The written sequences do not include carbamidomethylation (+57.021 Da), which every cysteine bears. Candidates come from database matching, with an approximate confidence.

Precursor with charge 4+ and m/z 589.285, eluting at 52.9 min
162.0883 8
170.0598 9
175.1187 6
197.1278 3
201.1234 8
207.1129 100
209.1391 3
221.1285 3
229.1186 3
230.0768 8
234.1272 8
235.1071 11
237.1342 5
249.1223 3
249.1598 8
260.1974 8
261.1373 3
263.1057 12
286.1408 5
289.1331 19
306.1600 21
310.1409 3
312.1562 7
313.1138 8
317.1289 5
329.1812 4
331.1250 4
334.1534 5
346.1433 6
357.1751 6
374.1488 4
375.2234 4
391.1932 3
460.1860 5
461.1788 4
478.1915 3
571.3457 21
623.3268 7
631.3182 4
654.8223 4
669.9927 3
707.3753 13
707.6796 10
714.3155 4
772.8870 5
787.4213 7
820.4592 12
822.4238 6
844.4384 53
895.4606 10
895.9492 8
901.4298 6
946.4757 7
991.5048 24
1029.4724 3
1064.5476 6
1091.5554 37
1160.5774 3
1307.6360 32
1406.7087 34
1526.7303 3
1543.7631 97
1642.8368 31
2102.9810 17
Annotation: y1 (175.1187); internal VT (201.1234); a2 (207.1129); internal VH-28 (209.1391); internal TF-28 (221.1285); internal DL (229.1186); internal ND (230.0768); b2 (235.1071); internal VH (237.1342); internal TF (249.1223); internal NDT-18 (313.1138); internal NDT (331.1250); internal FNDT (478.1915); y15^2 (895.4606); b9-18 (1029.4724); y9 (1091.5554); y11 (1307.6360); y12 (1406.7087); y13-17 (1526.7303); y13 (1543.7631); y14 (1642.8368); y18-17 (2102.9810)
Peptide: SFNDTFVHVTDLSGRETICR, probable
Modified residues: only the fixed ones | Elemental formula: C100H156N30O34S | Share of listed intensity explained: 54% | Backbone bonds with an ion: 8 of 19 | Protein's organism: Sordaria macrospora | Measured neutral mass: 2353.111 Da | Peptide ends: one end was not made by the enzyme

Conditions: Organism of origin: Sordaria macrospora. Experimental condition: strain: R19027 (wild type); genotype: wild type; genome: PRJNA391581; material: mycelium; time: 7 days; medium: BMM liquid medium; method: trypsin digestion, pH 8. The enzyme used for digestion was trypsin.